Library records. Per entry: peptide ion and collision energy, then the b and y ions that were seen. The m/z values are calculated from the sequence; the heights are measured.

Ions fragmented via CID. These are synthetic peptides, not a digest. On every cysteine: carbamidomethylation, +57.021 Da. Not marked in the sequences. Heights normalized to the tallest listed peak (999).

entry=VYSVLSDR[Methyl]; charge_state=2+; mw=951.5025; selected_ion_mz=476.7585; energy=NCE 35
189.135=20 [y1]  263.139=380 [b2]  304.162=60 [y2]  350.171=100 [b3]
391.194=310 [y3]  427.224=20 [y7²⁺]  449.239=80 [b4]  504.278=410 [y4]
562.324=120 [b5]  603.346=130 [y5]  649.356=20 [b6]  690.378=999 [y6]
853.441=30 [y7]

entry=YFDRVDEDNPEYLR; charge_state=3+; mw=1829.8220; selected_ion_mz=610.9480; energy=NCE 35
288.203=50 [y2]  311.139=90 [b2]  339.184=999 [y5²⁺]  341.171=20 [b5²⁺]
396.206=100 [y6²⁺]  398.685=70 [b6²⁺]  426.166=20 [b3]  451.266=260 [y3]
453.719=30 [y7²⁺]  463.206=30 [b7²⁺]  518.241=30 [y8²⁺]  520.720=150 [b8²⁺]
575.754=70 [y9²⁺]  577.741=589 [b9²⁺]  580.309=200 [y4]  582.267=40 [b4]
626.267=40 [b10²⁺]  677.362=829 [y5]  681.336=50 [b5]  690.789=80 [b11²⁺]
703.339=30 [y11²⁺]  760.852=440 [y12²⁺]  772.320=30 [b12²⁺]  791.405=70 [y6]
796.362=40 [b6]  828.862=20 [b13²⁺]  834.387=110 [y13²⁺]  906.432=30 [y7]
925.405=50 [b7]  1035.474=10 [y8]  1040.432=90 [b8]  1154.475=220 [b9]

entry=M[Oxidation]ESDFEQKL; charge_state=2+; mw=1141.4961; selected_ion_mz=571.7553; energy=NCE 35
259.153=20 [y4²⁺]  260.197=30 [y2]  277.085=20 [b2]  332.687=90 [y5²⁺]
388.255=20 [y3]  479.144=10 [b4]  506.208=40 [b8²⁺]  517.298=20 [y4]
664.366=10 [y5]  755.255=20 [b6]  779.393=20 [y6]  866.425=70 [y7]
883.314=999 [b7]

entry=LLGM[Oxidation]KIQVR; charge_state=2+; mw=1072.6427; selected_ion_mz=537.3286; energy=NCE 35
175.119=50 [y1]  227.175=90 [b2]  274.187=60 [y2]  280.167=10 [b5²⁺]
284.197=50 [b3]  322.216=50 [y5²⁺]  395.734=90 [y6²⁺]  402.246=240 [y3]
424.245=999 [y7²⁺]  431.232=70 [b4]  450.273=30 [b8²⁺]  480.787=539 [y8²⁺]
515.330=470 [y4]  559.327=50 [b5]  643.425=250 [y5]  672.411=100 [b6]
790.460=50 [y6]  800.470=40 [b7]  847.482=410 [y7]  899.538=90 [b8]
960.566=10 [y8]

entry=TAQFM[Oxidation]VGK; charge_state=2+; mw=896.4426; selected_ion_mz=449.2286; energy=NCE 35
147.113=120 [y1]  173.092=340 [b2]  204.134=150 [y2]  225.623=10 [y4²⁺]
299.157=10 [y5²⁺]  301.151=90 [b3]  303.203=120 [y3]  363.186=889 [y6²⁺]
398.705=130 [y7²⁺]  595.254=70 [b5]  597.307=639 [y5]  694.323=120 [b6]
725.365=999 [y6]  751.344=60 [b7]  796.402=30 [y7]

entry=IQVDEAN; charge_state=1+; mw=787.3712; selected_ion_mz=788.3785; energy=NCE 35
242.150=60 [b2]  341.218=130 [b3]  448.167=50 [y4]  456.245=160 [b4]
547.236=240 [y5]  585.288=420 [b5]  656.325=999 [b6]  675.294=30 [y6]

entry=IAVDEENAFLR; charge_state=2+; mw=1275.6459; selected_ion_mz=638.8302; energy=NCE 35
185.128=60 [b2]  284.197=100 [b3]  288.203=180 [y2]  375.201=20 [y6²⁺]
399.224=110 [b4]  435.271=390 [y3]  439.722=40 [y7²⁺]  497.235=30 [y8²⁺]
506.309=180 [y4]  528.266=80 [b5]  546.770=999 [y9²⁺]  582.288=170 [y10²⁺]
620.352=470 [y5]  657.309=60 [b6]  749.394=350 [y6]  771.352=70 [b7]
842.389=130 [b8]  878.437=320 [y7]  989.457=100 [b9]  993.464=749 [y8]
1092.532=450 [y9]  1102.542=80 [b10]  1163.569=70 [y10]

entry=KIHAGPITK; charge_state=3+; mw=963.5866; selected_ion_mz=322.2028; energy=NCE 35
147.113=125 [y1]  229.652=999 [y4²⁺]  248.160=125 [y2]  254.156=250 [b5²⁺]
258.163=250 [y5²⁺]  293.682=624 [y6²⁺]  302.682=125 [b6²⁺]  361.245=125 [y3]
362.211=250 [y7²⁺]  379.245=375 [b3]  409.748=375 [b8²⁺]  418.753=375 [y8²⁺]
458.297=624 [y4]  515.319=125 [y5]

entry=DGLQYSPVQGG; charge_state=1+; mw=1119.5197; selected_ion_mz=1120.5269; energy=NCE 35
414.198=10 [b4]  457.241=819 [y5]  544.273=430 [y6]  577.262=50 [b5]
664.294=260 [b6]  707.336=230 [y7]  761.346=30 [b7]  835.394=140 [y8]
860.415=500 [b8]  948.479=60 [y9]  988.473=999 [b9]  1005.500=50 [y10]
1045.495=410 [b10]

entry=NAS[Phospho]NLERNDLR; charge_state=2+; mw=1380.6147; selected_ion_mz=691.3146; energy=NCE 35
288.203=939 [y2]  515.275=230 [y8²⁺]  517.273=30 [y4]  547.717=10 [b9²⁺]
598.775=110 [y9²⁺]  634.293=999 [y10²⁺]  673.374=340 [y5]  865.356=20 [b7]
915.501=10 [y7]  979.399=70 [b8]  1094.426=380 [b9]  1207.510=20 [b10]